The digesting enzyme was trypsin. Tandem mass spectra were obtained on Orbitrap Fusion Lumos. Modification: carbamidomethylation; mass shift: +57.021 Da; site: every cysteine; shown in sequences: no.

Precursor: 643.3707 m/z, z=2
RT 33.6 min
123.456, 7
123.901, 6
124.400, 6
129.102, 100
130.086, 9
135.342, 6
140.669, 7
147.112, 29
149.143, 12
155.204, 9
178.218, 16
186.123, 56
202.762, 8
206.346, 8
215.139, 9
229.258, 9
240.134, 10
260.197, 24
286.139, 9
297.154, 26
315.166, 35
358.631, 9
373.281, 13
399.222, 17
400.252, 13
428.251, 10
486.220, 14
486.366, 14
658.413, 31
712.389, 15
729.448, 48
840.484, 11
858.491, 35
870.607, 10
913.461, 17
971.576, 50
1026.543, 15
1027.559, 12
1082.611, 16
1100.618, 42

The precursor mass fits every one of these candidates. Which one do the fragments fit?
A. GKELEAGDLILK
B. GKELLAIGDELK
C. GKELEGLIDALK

A fits best.

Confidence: 99%
Fragment annotation:
129.102 → y1-H2O
130.086 → y1-NH3
147.112 → y1
186.123 → b2
260.197 → y2
286.139 → internal GDL
297.154 → b3-H2O
315.166 → b3
373.281 → y3
399.222 → internal GDLI
400.252 → a4
428.251 → b4
486.366 → y4
658.413 → y6
729.448 → y7
840.484 → y8-H2O
858.491 → y8
913.461 → b9
971.576 → y9
1026.543 → b10
1082.611 → y10-H2O
1100.618 → y10